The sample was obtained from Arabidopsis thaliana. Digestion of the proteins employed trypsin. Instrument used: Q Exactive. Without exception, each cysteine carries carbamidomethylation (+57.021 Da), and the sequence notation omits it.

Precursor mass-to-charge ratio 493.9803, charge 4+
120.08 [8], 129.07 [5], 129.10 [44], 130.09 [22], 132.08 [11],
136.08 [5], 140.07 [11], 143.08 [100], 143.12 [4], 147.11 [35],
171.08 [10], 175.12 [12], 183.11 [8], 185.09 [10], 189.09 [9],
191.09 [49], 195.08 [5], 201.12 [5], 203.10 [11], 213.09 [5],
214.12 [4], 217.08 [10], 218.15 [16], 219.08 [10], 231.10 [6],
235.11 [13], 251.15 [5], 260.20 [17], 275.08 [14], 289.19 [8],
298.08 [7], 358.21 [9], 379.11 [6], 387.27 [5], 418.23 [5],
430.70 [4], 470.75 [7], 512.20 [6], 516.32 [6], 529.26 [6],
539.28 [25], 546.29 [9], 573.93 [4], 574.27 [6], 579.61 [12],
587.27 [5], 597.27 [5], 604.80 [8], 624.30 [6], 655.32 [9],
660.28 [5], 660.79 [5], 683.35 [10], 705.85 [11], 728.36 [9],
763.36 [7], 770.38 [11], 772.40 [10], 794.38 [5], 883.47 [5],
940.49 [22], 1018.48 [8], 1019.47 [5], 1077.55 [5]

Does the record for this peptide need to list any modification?
Nope.

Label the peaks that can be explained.
y1 147.11, y2 218.15, y3 289.19, y4 418.23, y5 546.29, y6 683.35, y7 770.38, y8 883.47, y9 940.49, y9++ 470.75, y10 1077.55, y10++ 539.28, y11++ 604.80, y12++ 655.32, y13++ 705.85, y14++ 763.36, b2 219.08, y1-H2O 129.10, y1-NH3 130.09, y2-NH3 201.12, y5-NH3 529.26, a2 191.09

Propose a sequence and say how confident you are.
SMQTDTTMHGLSHQEAAK
Probability correct: 0.99

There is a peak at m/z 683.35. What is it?
That peak, m/z 683.35, is y6: the last 6 residues (HQEAAK), charge 1+.